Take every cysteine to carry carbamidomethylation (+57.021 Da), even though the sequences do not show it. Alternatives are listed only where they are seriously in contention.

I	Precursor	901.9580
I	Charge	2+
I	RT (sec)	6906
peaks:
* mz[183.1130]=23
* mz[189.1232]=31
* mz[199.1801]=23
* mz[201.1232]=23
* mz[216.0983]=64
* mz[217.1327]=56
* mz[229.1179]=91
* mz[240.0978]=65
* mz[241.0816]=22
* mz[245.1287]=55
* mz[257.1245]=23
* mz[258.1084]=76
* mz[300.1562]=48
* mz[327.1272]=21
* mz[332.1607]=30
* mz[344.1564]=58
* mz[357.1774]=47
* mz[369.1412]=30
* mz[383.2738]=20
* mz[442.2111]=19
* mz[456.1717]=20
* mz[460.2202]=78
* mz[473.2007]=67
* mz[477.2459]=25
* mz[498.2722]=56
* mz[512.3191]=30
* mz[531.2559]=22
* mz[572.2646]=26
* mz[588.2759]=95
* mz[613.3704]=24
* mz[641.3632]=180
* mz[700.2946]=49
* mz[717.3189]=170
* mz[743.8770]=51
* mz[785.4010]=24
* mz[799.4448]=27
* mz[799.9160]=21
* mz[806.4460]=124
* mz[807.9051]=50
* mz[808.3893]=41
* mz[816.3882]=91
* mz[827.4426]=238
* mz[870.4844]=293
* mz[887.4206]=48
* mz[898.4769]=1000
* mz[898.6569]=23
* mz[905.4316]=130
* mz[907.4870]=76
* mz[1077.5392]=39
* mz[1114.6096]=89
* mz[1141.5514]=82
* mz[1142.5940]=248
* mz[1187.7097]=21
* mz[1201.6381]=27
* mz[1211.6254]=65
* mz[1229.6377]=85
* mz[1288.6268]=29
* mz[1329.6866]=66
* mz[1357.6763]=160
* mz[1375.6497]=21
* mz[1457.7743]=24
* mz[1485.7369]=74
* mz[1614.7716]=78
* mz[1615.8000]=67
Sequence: IIREEWAPFSQQEVA
How sure: 99%
Modifications: none
Molecular formula: C82H123N21O25
Theoretical neutral mass: 1801.8999 Da
Cleavages seen: 11 of 14
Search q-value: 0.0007
Source protein: L,D-TPase catalytic domain-containing protein (B9G79_13260, A0A1Z3NAG1)
Measured neutral mass: 1801.901 Da
Stretches of unproven order: I1-R3, V14-A15
Fragment matches: 189.1232 [y2], 808.3893 [y7], 905.4316 [y8], 383.2738 [b3], 512.3191 [b4], 641.3632 [b5], 827.4426 [b6], 898.4769 [b7], 498.2722 [b8^2], 1142.5940 [b9], 1229.6377 [b10], 1357.6763 [b11], 1485.7369 [b12], 1614.7716 [b13], 807.9051 [b13^2], 300.1562 [y3-H2O], 887.4206 [y8-H2O], 1211.6254 [b10-H2O], 199.1801 [a2], 613.3704 [a5], 799.4448 [a6], 870.4844 [a7], 1114.6096 [a9], 1201.6381 [a10], 1329.6866 [a11], 201.1232 [int. EV-CO], 216.0983 [int. SQ], 217.1327 [int. PF-CO], 229.1179 [int. EV], 240.0978 [int. QE-H2O], 245.1287 [int. PF], 257.1245 [int. QQ], 258.1084 [int. QE], 332.1607 [int. PFS], 344.1564 [int. SQQ], 357.1774 [int. QEV], 460.2202 [int. PFSQ], 473.2007 [int. SQQE], 588.2759 [int. PFSQQ], 717.3189 [int. PFSQQE]

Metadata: Experimental condition: organism: Bdellovibrio bacteriovorus; material: cells; extract: whole cell extract; method: Q Exactive, HCD, 120 min gradient. Peptides were generated by digestion with trypsin. Frag. method: HCD.